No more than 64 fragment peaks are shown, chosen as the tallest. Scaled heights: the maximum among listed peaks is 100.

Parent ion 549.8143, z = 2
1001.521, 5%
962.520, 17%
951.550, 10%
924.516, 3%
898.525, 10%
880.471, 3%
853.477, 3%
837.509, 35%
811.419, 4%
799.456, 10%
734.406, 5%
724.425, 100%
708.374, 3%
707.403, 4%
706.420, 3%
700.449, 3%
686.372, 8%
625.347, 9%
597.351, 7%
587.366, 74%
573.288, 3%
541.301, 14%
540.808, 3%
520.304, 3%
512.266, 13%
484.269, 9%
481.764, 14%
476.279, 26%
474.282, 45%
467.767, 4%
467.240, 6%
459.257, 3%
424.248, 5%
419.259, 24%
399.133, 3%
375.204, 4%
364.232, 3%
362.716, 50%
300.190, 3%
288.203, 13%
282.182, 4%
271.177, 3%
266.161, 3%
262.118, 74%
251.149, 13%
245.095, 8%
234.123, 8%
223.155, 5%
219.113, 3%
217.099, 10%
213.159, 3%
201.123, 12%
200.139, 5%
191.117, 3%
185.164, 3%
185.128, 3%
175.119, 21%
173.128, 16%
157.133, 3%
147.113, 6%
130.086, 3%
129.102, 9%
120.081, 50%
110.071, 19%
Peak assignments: {"724.43": "y5", "262.12": "b2", "587.37": "y4", "120.08": "imm(F)", "362.72": "y5++", "474.28": "y3", "837.51": "y6", "476.28": "y7++", "419.26": "y6++", "175.12": "y1", "110.07": "imm(H)", "541.30": "prec-NH3++", "512.27": "b4", "288.20": "y2", "251.15": "int(IH)", "951.55": "y7", "484.27": "a4", "625.35": "b5", "234.12": "a2", "597.35": "a5", "223.16": "int(IH-CO)", "375.20": "b3", "707.40": "y5-NH3", "467.77": "y7-NH3++", "811.42": "b6", "540.81": "prec-H2O++", "364.23": "int(IHL)", "271.18": "y2-NH3", "924.52": "b7"}
Proposed sequence: FNIHLWLR, 99%
Error: +0.6 ppm; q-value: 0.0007; Measured neutral mass: 1097.614 Da; Cleavage: one end was not made by the enzyme; Stretches of unproven order: none

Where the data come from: Experimental condition: run type: standard; material: synthetic tryptic peptide pool. Peptides were fragmented with HCD and the spectra were recorded on Orbitrap Fusion ETD. The sample consists of synthetic peptides.